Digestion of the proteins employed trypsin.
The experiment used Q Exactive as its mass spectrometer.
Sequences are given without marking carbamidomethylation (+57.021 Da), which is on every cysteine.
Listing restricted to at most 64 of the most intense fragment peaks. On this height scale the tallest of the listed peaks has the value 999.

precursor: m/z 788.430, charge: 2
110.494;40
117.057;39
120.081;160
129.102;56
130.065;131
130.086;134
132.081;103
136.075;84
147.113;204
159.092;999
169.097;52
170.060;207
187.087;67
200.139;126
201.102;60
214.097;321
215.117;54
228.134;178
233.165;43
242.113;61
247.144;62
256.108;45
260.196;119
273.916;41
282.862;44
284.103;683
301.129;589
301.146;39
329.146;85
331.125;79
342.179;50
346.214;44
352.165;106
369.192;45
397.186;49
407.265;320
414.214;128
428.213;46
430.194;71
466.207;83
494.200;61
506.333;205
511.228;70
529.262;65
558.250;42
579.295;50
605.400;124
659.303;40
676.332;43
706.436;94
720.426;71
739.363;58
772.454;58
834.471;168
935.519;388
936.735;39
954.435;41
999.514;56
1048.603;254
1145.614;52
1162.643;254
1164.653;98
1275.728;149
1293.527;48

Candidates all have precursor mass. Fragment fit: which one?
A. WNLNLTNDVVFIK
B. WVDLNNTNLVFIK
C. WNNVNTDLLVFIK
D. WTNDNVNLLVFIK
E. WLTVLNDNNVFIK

The answer is A, WNLNLTNDVVFIK.

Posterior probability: 99%
Peak labels:
- imm W, 159.092
- b2-NH3, 284.103
- b2, 301.129
- y8, 935.519
- y3, 407.265
- y9, 1048.603
- y10, 1162.643
- y4, 506.333
- y1, 147.113
- NL internal, 228.134
- y7, 834.471
- imm F, 120.081
- y11, 1275.728
- y1-NH3, 130.086
- b3, 414.214
- NL-CO internal, 200.139
- y5, 605.400
- y2, 260.196
- NDV internal, 329.146
- TND internal, 331.125
- y6, 720.426
- TNDV internal, 430.194
- b4-NH3, 511.228
- VF internal, 247.144
- y1-H2O, 129.102
- y10-NH3, 1145.614
- NLN internal, 342.179
- b3-NH3, 397.186
- NDVV internal, 428.213
- VVF internal, 346.214
- b8-NH3, 954.435